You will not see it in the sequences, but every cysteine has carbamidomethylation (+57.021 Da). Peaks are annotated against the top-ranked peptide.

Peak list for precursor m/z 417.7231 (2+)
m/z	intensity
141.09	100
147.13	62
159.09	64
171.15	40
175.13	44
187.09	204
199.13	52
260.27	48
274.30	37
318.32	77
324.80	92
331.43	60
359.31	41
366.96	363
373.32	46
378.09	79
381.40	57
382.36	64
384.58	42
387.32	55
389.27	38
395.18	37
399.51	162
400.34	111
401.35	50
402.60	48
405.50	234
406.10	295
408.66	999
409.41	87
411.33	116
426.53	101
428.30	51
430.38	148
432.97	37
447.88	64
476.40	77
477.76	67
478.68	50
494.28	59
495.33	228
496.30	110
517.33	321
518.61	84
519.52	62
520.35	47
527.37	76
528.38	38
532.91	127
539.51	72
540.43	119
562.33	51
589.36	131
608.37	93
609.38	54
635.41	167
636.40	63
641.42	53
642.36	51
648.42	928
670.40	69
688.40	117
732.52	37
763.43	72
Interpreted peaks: y_1 147.13, y_2 260.27, y_3 373.32, y_4 430.38, y_5 517.33, y_6 648.42, y_6++ 324.80, y_7 763.43, b_2 187.09, b_7 688.40, b_7-H2O 670.40, a_2 159.09, precursor-H2O++ 408.66
Putative peptide: ADMSGLLK
Probability: 0.99
Elemental formula: C35H63N9O12S
Theoretical neutral mass: 833.4317 Da
Precursor error: -0.1 ppm
Share of listed intensity explained: 42%
Bonds covered: 7 of 7

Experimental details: Organism: Magallana gigas. Proteins were cut into peptides with trypsin. Expect fragment mass errors of up to 0.5 m/z.